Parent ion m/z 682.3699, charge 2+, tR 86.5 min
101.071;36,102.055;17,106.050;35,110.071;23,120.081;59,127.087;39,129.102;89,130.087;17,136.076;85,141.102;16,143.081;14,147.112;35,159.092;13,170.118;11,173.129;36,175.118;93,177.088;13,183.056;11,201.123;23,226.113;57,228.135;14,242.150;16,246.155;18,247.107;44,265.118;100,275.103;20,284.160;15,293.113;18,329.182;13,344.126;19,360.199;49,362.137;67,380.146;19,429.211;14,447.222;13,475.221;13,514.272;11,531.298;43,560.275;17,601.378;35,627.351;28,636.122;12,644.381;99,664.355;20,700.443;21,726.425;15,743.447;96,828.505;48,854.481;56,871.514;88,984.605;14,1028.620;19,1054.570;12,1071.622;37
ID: EYSLQVLK(carb)NAR (strong)
PTMs: carbamylation on K8 | Molecular formula: C59H98N18O19 | Calculated mass: 1362.7256 Da | Precursor mass error: -0.2 ppm | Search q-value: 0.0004 | From protein: Serine hydroxymethyltransferase, mitochondrial (SHMT2, P34897) | Precursor neutral mass: 1362.725 Da
Peak labels:
101.071;36 = immonium Q,102.055;17 = a1,106.050;35 = unknown,110.071;23 = unknown,120.081;59 = unknown,127.087;39 = unknown,129.102;89 = unknown,130.087;17 = unknown,136.076;85 = immonium Y,141.102;16 = unknown,143.081;14 = unknown,147.112;35 = unknown,159.092;13 = unknown,170.118;11 = unknown,173.129;36 = internal SL-CO,175.118;93 = y1,177.088;13 = unknown,183.056;11 = unknown,201.123;23 = internal SL,226.113;57 = unknown,228.135;14 = internal QV,242.150;16 = internal LQ,246.155;18 = y2,247.107;44 = unknown,265.118;100 = a2,275.103;20 = b2-H2O,284.160;15 = unknown,293.113;18 = b2,329.182;13 = internal SLQ,344.126;19 = unknown,360.199;49 = y3,362.137;67 = b3-H2O,380.146;19 = b3,429.211;14 = unknown,447.222;13 = unknown,475.221;13 = b4-H2O,514.272;11 = y4-NH3,531.298;43 = y4,560.275;17 = unknown,601.378;35 = unknown,627.351;28 = y5-NH3,636.122;12 = unknown,644.381;99 = y5,664.355;20 = unknown,700.443;21 = unknown,726.425;15 = y6-NH3,743.447;96 = y6,828.505;48 = unknown,854.481;56 = y7-NH3,871.514;88 = y7,984.605;14 = unknown,1028.620;19 = unknown,1054.570;12 = unknown,1071.622;37 = y9

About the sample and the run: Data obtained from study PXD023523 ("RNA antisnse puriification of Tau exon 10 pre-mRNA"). The material is from Homo sapiens. Sample conditions: strain: SH-SY5Y; material: cells; genotype: stably expressing Tau minigene; treatment: Tau minigene pre-mRNA probe pull-down; extract: RNA antisense purification after UV crosslinking. Protease: trypsin. Mass spectrometer Q Exactive HF, fragmentation HCD.